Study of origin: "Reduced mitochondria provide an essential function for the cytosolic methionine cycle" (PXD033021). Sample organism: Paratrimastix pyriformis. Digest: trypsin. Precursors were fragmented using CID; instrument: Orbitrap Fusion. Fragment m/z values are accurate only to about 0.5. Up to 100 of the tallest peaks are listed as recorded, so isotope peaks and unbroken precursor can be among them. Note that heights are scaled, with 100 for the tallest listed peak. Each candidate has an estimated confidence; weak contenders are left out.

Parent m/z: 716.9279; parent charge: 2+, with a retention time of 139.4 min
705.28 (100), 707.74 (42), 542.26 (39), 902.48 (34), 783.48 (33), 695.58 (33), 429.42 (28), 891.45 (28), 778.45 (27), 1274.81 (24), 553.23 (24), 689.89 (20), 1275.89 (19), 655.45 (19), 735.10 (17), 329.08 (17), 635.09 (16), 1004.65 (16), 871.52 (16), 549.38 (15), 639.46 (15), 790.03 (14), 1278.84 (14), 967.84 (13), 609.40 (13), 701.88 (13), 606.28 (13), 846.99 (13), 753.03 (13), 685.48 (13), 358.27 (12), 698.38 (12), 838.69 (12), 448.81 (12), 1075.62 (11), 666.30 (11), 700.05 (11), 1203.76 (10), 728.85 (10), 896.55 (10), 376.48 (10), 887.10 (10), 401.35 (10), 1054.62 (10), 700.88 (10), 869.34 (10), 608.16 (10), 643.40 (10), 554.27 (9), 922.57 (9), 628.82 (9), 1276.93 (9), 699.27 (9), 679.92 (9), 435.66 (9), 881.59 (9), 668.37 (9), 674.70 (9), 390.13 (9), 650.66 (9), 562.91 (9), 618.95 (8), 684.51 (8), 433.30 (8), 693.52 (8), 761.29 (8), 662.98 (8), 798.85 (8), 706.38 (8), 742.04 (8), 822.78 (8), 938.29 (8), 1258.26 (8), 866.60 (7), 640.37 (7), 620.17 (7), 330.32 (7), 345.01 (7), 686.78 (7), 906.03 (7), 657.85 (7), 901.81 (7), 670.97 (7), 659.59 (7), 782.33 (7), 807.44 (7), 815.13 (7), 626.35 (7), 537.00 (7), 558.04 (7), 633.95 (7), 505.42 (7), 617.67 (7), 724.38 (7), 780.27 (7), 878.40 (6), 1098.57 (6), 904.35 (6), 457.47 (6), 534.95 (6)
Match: [+229.1629]-GAALLGALASFGR [confident, 99%]
Mass error: +0.8 ppm
Intensity explained: 22%
Cleavages seen: 7 of 12
Protein match: Hydrolase (PAPYR_455, A0ABQ8UVR1)
Position in protein: 883-895
Matched peaks: b2 (358.27); a3 (401.35); b3 (429.42); b4 (542.26); b5 (655.45); parent-H2O 2+ (707.74); y8 (778.45); b7 (783.48); y9 (891.45); b8 (896.55); y10 (1004.65); b10 (1054.62); y11 (1075.62)